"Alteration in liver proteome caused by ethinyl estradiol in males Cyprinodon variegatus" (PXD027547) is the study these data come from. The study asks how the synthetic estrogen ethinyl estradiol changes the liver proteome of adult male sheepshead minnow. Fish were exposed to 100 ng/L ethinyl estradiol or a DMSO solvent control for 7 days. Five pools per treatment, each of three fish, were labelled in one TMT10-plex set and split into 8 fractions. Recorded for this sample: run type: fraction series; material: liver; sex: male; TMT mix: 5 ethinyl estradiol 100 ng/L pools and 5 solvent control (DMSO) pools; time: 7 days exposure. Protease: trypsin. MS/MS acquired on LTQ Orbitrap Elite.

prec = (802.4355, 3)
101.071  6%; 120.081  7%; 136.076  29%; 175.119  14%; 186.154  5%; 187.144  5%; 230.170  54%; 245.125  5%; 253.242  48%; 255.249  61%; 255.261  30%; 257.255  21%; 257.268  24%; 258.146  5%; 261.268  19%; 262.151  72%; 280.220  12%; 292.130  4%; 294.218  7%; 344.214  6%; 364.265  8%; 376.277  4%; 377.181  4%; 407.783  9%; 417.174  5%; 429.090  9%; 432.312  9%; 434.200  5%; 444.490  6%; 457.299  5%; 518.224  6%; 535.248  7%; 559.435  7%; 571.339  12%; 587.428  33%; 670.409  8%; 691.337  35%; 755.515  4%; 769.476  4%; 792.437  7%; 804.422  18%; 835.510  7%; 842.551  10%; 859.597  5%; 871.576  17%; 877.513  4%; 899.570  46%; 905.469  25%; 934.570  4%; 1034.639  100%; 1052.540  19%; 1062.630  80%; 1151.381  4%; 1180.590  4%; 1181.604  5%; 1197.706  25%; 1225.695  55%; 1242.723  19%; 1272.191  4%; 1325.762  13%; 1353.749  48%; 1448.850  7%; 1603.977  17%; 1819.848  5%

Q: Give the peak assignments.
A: imm. Q 101.071, imm. F 120.081, imm. Y 136.076, y1 175.119, whole tag 230.170, y2-NH3 245.125, int. GVT 258.146, y2 262.151, int. YQ 292.130, b1++ 294.218, y3 377.181, y4-NH3 417.174, y4 434.200, y5-NH3 518.224, y5 535.248, a1 559.435, b1 587.428, y7 691.337, b3 755.515, b10-H2O++ 792.437, y8 804.422, b4 842.551, a5 871.576, b5 899.570, y9 905.469, a6 1034.639, y10 1052.540, b6 1062.630, y11 1180.590, y11 M+1 1181.604, a7 1197.706, b7 1225.695, a8 1325.762, b8 1353.749

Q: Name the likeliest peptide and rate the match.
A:
1. [TMT6plex]-K[TMT6plex]PASGYYQFTIGVTGDSR, very high, 99%

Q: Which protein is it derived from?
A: Dolichyl-diphosphooligosaccharide--protein glycosyltransferase subunit 2 (A0A3Q2C847), residues 342 to 359; the same sequence is also encoded elsewhere (other genes: 1).

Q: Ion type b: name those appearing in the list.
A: b1, b3, b4, b5, b6, b7 and b8.

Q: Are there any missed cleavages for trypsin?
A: None.